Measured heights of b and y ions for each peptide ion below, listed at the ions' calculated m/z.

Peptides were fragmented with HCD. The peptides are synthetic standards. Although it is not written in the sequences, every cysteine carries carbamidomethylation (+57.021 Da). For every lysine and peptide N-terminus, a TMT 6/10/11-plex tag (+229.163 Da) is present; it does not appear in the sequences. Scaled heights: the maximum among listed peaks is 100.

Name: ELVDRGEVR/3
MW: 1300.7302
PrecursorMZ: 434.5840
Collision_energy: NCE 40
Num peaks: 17
175.119 89 y(1)
274.187 96 y(2)
308.680 45 y(5)++
359.213 100 b(1)
366.193 3 y(6)++
403.230 6 y(3)
415.728 4 y(7)++
421.750 10 b(5)++
450.261 6 b(6)++
460.251 40 y(4)
472.297 74 b(2)
514.782 25 b(7)++
564.317 5 b(8)++
571.365 15 b(3)
616.353 1 y(5)
686.392 19 b(4)
943.532 2 y(8)

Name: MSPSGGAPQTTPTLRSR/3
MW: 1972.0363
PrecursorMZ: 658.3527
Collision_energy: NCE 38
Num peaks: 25
175.119 25 y(1)
262.151 15 y(2)
266.172 2 y(4)++
361.211 54 b(1)
365.222 12 y(6)++
415.746 2 y(7)++
418.252 5 y(3)
448.243 81 b(2)
466.270 2 y(8)++
530.299 2 y(9)++
545.295 2 b(3)
578.825 10 y(10)++
632.328 11 b(4)
671.365 5 y(13)++
689.349 22 b(5)
729.437 18 y(6)
746.370 100 b(6)
763.408 4 y(15)++
806.924 3 y(16)++
817.408 61 b(7)
830.484 4 y(7)
899.970 2 b(16)++
931.532 8 y(8)
1059.591 2 y(9)
1156.643 4 y(10)

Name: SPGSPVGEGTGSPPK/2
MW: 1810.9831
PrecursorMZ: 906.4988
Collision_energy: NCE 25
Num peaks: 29
317.202 68 b(1)
376.276 13 y(1)
471.276 5 b(3)
473.328 10 y(2)
558.308 40 b(4)
570.381 97 y(3)
627.848 8 y(11)++
655.361 2 b(5)
657.413 8 y(4)
671.364 1 y(12)++
714.435 13 y(5)
748.401 100 y(14)++
754.430 20 b(6)
811.451 4 b(7)
815.482 5 y(6)
872.504 29 y(7)
940.494 23 b(8)
997.515 4 b(9)
1001.547 4 y(8)
1058.568 19 y(9)
1098.563 7 b(10)
1155.584 4 b(11)
1157.636 2 y(10)
1242.616 45 b(12)
1254.689 21 y(11)
1339.669 1 b(13)
1341.721 3 y(12)
1398.743 2 y(13)
1495.795 27 y(14)

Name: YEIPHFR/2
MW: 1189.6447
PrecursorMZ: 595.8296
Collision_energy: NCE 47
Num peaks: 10
175.119 38 y(1)
322.187 11 y(2)
393.234 24 b(1)
459.246 3 y(3)
522.276 100 b(2)
556.299 18 y(4)
635.360 46 b(3)
669.383 8 y(5)
732.413 3 b(4)
798.426 1 y(6)

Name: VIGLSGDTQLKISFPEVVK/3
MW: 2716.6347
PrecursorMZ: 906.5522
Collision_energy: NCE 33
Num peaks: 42
329.239 85 b(1)
376.276 79 y(1)
400.758 1 y(5)++
442.323 41 b(2)
475.344 37 y(2)
499.344 33 b(3)
574.413 26 y(3)
612.428 26 b(4)
699.460 16 b(5)
703.455 7 y(4)
752.979 13 y(9)++
756.482 4 b(6)
785.982 67 b(11)++
800.508 100 y(5)
809.521 11 y(10)++
842.524 29 b(12)++
871.509 47 b(7)
873.550 6 y(11)++
886.040 32 b(13)++
924.074 32 y(12)++
947.576 26 y(6)
959.574 25 b(14)++
972.556 10 b(8)
981.587 2 y(13)++
1008.101 1 b(15)++
1010.098 9 y(14)++
1034.608 48 y(7)
1053.614 14 y(15)++
1072.622 26 b(16)++
1100.615 18 b(9)
1110.156 5 y(16)++
1122.156 8 b(17)++
1138.667 20 y(17)++
1147.692 28 y(8)
1171.690 6 b(18)++
1195.209 22 y(18)++
1213.699 15 b(10)
1504.950 7 y(9)
1570.957 4 b(11)
1618.034 3 y(10)
1684.041 2 b(12)
1771.073 2 b(13)

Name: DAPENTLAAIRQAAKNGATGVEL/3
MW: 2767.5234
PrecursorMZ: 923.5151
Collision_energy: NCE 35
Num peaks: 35
132.102 4 y(1)
261.145 3 y(2)
345.197 100 b(1)
416.234 62 b(2)
417.234 9 y(4)
513.287 5 b(3)
642.330 17 b(4)
691.385 18 b(11)++
755.415 6 b(12)++
756.373 13 b(5)
772.441 4 y(13)++
790.933 5 b(13)++
826.452 6 b(14)++
828.983 3 y(14)++
857.420 20 b(6)
864.502 5 y(15)++
900.020 5 y(16)++
956.562 7 y(17)++
970.504 10 b(7)
1007.086 4 y(18)++
1041.541 11 b(8)
1062.102 3 b(16)++
1064.108 9 y(19)++
1090.613 6 b(17)++
1112.578 16 b(9)
1117.641 10 y(9)
1126.132 7 b(18)++
1128.629 6 y(20)++
1176.655 7 b(19)++
1177.156 38 y(21)++
1188.679 4 y(10)
1205.166 6 b(20)++
1212.674 28 y(22)++
1225.663 4 b(10)
1387.774 7 y(12)

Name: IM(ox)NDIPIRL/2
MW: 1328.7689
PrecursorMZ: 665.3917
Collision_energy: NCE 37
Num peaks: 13
288.203 5 y(2)
343.254 24 b(1)
401.287 1 y(3)
490.290 3 b(2)
498.340 49 y(4)
599.844 5 b(8)++
611.424 100 y(5)
719.360 31 b(4)
726.451 2 y(6)
832.444 11 b(5)
840.494 4 y(7)
987.529 2 y(8)
1042.580 1 b(7)

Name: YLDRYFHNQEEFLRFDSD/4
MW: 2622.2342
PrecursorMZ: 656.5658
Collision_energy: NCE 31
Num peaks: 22
134.045 25 y(1)
221.077 12 y(2)
389.226 7 b(4)++
408.884 6 b(7)+++
446.898 49 b(8)+++
489.584 77 b(9)+++
532.598 69 b(10)+++
544.292 24 b(6)++
575.612 42 b(11)+++
612.822 100 b(7)++
621.345 27 b(3)
639.273 28 y(5)
669.843 58 b(8)++
714.364 12 b(14)+++
733.873 16 b(9)++
752.357 33 y(6)
798.394 12 b(10)++
801.729 37 b(16)+++
862.915 19 b(11)++
899.426 57 y(7)
1028.468 36 y(8)
1157.511 27 y(9)

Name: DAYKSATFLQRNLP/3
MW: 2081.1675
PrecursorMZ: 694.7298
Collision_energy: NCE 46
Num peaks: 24
116.071 13 y(1)
345.197 100 b(1)
416.234 61 b(2)
468.781 16 b(4)++
499.299 13 y(4)
512.297 19 b(5)++
547.816 37 b(6)++
579.298 26 b(3)
598.340 60 b(7)++
627.357 9 y(5)
671.874 33 b(8)++
728.416 10 b(9)++
740.441 7 y(6)
752.446 3 y(11)++
792.445 3 b(10)++
833.978 2 y(12)++
869.496 5 y(13)++
870.496 2 b(11)++
887.510 6 y(7)
988.557 6 y(8)
1023.588 2 b(5)
1059.595 6 y(9)
1094.625 3 b(6)
1146.627 9 y(10)

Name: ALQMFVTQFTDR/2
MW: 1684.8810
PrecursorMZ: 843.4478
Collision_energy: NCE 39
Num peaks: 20
175.119 100 y(1)
290.146 5 y(2)
301.207 57 b(1)
391.194 3 y(3)
414.291 32 b(2)
538.262 5 y(4)
542.350 37 b(3)
666.321 4 y(5)
673.390 39 b(4)
767.368 11 y(6)
820.459 36 b(5)
866.437 8 y(7)
919.527 17 b(6)
1013.505 12 y(8)
1020.575 8 b(7)
1144.546 15 y(9)
1148.634 4 b(8)
1272.604 11 y(10)
1385.688 13 y(11)
1511.777 6 b(11)